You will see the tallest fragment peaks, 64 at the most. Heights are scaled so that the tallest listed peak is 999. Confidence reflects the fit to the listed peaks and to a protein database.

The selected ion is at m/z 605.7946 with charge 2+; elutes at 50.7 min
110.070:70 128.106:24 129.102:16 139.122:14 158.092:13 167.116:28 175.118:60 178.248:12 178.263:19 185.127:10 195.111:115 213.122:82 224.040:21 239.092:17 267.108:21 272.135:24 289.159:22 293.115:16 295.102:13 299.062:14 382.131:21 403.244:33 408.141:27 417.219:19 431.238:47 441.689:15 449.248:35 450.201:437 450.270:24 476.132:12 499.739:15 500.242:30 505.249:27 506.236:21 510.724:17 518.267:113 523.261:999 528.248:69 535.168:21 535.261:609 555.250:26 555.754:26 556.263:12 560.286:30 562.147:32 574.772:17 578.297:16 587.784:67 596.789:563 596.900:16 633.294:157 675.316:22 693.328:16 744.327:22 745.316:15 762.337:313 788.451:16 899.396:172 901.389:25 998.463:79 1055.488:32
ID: (ac)-LGVHEDTQNR (0.85)
Share of listed intensity explained: 54%
Annotated peaks: 110.070 imm H; 128.106 a1; 158.092 y1-NH3; 175.118 y1; 185.127 a2; 195.111 b2-H2O; 213.122 b2; 267.108 int. HE; 272.135 y2-NH3; 289.159 y2; 417.219 y3; 431.238 b4-H2O; 441.689 y7-NH3++; 449.248 b4; 450.201 y7++; 499.739 y8++; 518.267 y4; 528.248 y9++; 560.286 b5-H2O; 578.297 b5; 596.789 precursor-H2O++; 633.294 y5; 675.316 b6-H2O; 693.328 b6; 744.327 y6-H2O; 745.316 y6-NH3; 762.337 y6; 899.396 y7; 998.463 y8; 1055.488 y9

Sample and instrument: Recorded for this sample: organism: Saccharomyces cerevisiae. enzyme=trypsin. Peptide fragmentation: HCD.